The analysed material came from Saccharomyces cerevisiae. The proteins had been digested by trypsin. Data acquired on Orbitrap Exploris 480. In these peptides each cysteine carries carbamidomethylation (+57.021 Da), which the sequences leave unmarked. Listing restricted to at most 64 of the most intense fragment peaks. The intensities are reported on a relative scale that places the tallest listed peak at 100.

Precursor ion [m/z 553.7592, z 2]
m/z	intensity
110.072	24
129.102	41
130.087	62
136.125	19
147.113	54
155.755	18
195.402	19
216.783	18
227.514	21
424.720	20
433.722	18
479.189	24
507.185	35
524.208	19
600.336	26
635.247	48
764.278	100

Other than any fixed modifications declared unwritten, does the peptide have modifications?
Yes (cyclisation to pyroglutamate on the N-terminus).

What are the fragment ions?
mz,ion
110.072,H immonium
129.102,y1-H2O
130.087,y1-NH3
147.113,y1
424.720,y7-H2O^2
433.722,y7^2
479.189,a4
507.185,b4
524.208,internal-EEHQ
600.336,y5
635.247,b5
764.278,b6

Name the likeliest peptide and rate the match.
(-17.03)-QEEHQEPVK
P(correct): 99%

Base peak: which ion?
The peak at m/z 764.278 is b6: the first 6 residues (QEEHQE), charge 1+.

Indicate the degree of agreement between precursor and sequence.
A theoretical m/z of 553.7593 puts the error at -0.1 ppm.